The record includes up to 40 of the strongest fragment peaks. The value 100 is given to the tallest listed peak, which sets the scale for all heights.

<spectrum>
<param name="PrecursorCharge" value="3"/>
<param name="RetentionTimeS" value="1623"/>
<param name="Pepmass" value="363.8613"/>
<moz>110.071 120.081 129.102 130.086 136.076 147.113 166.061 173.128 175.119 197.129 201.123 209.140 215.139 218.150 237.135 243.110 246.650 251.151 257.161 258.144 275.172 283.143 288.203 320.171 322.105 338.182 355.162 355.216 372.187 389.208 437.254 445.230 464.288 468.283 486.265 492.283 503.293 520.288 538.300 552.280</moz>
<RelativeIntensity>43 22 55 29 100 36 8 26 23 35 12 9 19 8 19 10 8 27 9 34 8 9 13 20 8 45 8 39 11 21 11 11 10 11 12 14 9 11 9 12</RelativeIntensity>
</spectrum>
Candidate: SLHVTYNQK
Est. probability: 0.99
Modified residues: none | Calculated monoisotopic mass: 1088.5615 Da | Mass error: +0.6 ppm | Intensity explained: 66% | Bonds covered: 6 of 8 | Order not fixed by the main ion series: S1-L2, Y6-N7
What each peak is: 110.071 (Imm-H), 129.102 (y1-H2O), 130.086 (y1-NH3), 136.076 (Imm-Y), 147.113 (y1), 173.128 (a2), 201.123 (b2), 209.140 (internal HV-CO), 237.135 (internal HV), 243.110 (internal NQ), 251.151 (internal LH), 257.161 (y2-H2O), 258.144 (y2-NH3), 275.172 (y2), 320.171 (b3-H2O), 338.182 (b3), 372.187 (y3-NH3), 437.254 (b4), 445.230 (y7^2+), 520.288 (b5-H2O), 538.300 (b5), 552.280 (y4)

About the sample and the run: The study's record names Homo sapiens and Mus musculus. Sample conditions: material: pancreatic islets. The digest was prepared with trypsin. For these measurements the instrument was Q Exactive and fragmentation was done by HCD.